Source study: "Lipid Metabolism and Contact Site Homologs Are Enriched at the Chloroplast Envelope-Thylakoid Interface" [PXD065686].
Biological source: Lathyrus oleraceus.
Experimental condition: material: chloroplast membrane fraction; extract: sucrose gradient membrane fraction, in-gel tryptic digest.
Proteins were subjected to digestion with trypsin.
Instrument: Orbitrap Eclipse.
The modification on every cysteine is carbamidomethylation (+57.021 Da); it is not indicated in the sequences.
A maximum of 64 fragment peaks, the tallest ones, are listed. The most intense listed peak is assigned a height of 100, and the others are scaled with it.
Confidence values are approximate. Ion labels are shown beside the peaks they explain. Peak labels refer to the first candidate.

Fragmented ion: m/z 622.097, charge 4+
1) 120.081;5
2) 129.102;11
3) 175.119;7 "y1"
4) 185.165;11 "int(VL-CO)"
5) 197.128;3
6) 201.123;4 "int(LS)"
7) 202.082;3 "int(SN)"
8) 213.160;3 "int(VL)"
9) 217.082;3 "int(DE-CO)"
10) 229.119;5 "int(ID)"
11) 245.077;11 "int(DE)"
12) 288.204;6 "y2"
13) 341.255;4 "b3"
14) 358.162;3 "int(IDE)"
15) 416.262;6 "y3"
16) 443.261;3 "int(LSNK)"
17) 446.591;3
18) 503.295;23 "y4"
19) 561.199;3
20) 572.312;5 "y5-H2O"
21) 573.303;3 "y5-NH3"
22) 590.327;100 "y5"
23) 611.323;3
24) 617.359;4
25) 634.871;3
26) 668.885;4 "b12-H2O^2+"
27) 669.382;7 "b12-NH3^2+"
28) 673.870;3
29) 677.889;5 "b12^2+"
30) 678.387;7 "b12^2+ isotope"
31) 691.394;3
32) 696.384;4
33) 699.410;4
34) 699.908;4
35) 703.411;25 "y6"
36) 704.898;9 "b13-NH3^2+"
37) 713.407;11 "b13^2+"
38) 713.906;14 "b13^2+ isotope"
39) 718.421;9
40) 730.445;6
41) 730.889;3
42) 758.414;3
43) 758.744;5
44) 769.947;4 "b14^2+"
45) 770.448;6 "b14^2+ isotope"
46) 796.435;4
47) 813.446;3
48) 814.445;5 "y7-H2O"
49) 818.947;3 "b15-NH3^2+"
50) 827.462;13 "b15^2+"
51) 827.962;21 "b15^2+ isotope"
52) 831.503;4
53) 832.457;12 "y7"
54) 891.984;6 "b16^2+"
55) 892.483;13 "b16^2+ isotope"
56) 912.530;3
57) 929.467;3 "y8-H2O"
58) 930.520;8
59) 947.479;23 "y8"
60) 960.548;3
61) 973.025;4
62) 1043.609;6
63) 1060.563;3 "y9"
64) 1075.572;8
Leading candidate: KVLSNKIEQLNSAIDEISSQLR - confident
Modifications: none
Calculated monoisotopic mass: 2484.3548 Da
Residues the ladder does not order: K1-L3, S4-S12